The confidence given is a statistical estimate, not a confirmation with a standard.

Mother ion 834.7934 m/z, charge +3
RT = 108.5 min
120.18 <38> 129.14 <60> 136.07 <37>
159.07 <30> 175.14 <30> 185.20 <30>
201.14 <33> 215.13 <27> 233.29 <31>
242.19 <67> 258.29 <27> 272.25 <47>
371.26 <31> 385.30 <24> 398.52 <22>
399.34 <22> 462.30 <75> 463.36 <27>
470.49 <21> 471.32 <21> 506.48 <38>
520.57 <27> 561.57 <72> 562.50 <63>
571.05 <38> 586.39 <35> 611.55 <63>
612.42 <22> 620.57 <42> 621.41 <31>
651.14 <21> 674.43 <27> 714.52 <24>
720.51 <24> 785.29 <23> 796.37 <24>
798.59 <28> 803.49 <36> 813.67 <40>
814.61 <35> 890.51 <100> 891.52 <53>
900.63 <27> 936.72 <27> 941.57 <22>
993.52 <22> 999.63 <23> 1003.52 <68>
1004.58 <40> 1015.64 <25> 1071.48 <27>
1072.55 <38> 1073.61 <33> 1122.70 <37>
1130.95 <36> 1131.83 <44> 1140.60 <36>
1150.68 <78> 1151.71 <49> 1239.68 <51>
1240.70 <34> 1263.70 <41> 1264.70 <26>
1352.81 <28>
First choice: LQELADRNVTVLFLSEIVWEK (confidence 99%)
Molecular formula: C115H184N28O34
Matched intensity: 48%
Cleavages seen: 11 of 20
From protein: Origin recognition complex subunit 5 (ORC5, O43913)
Observed mass: 2501.358 Da
Stretches of unproven order: L1-Q2, L4-V9, I17-V18, W19-K21
Ions assigned:
mz,ion
120.18,F immonium
129.14,y(1)-H2O
159.07,W immonium
242.19,b(2)
371.26,b(3)
462.30,y(3)
463.36,y(3) iso1
520.57,b(9)^2
571.05,b(10)^2
620.57,b(11)^2
674.43,y(5)
803.49,y(6)
890.51,y(7)
891.52,y(7) iso1
1003.52,y(8)
1004.58,y(8) iso1
1130.95,y(19)^2
1140.60,b(10)
1150.68,y(9)
1151.71,y(9) iso1
1239.68,b(11)
1240.70,b(11) iso1
1263.70,y(10)
1264.70,y(10) iso1
1352.81,b(12)

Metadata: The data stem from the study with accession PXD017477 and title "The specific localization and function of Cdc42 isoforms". Source species: Homo sapiens. Sample conditions: strain: HEK; material: cell lysate; extract: GFP-Trap immunoprecipitation, on-bead trypsin/LysC digest; time: 2 days after transfection. The peptides result from digestion with trypsin. Peptides were fragmented with HCD and the spectra were recorded on Orbitrap Fusion. Low-resolution MS/MS; allow 0.5 m/z on fragment masses.